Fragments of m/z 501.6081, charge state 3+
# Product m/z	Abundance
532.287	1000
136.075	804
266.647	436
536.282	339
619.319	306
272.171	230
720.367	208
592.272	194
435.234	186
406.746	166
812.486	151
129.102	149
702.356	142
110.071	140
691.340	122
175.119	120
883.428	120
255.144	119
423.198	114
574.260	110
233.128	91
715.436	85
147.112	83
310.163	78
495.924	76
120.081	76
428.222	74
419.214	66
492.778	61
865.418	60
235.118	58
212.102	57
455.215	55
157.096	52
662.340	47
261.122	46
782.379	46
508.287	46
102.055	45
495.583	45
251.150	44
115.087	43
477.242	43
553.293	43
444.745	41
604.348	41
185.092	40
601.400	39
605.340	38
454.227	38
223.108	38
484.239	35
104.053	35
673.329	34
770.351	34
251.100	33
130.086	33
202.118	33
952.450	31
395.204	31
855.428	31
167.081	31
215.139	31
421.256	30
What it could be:
- HPEIDVPNLQ[Deamidated]VIK	possible
- HPEIDVPN[Deamidated]LQVIK	unlikely
Matched peaks (best match): {"imm E": 102.055, "imm H": 110.071, "y1-H2O": 129.102, "y1-NH3": 130.086, "y1": 147.112, "b2": 235.118, "y7²⁺": 406.746, "b4": 477.242, "b5-H2O": 574.260, "b5": 592.272, "b6-H2O": 673.329, "b6": 691.340, "y6": 715.436, "y7": 812.486}

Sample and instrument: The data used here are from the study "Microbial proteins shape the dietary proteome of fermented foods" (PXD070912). Conditions of this sample: material: tempeh; extract: SDS lysate, S-Trap tryptic peptides. Digest: trypsin. Measured on Orbitrap Exploris 480 (HCD).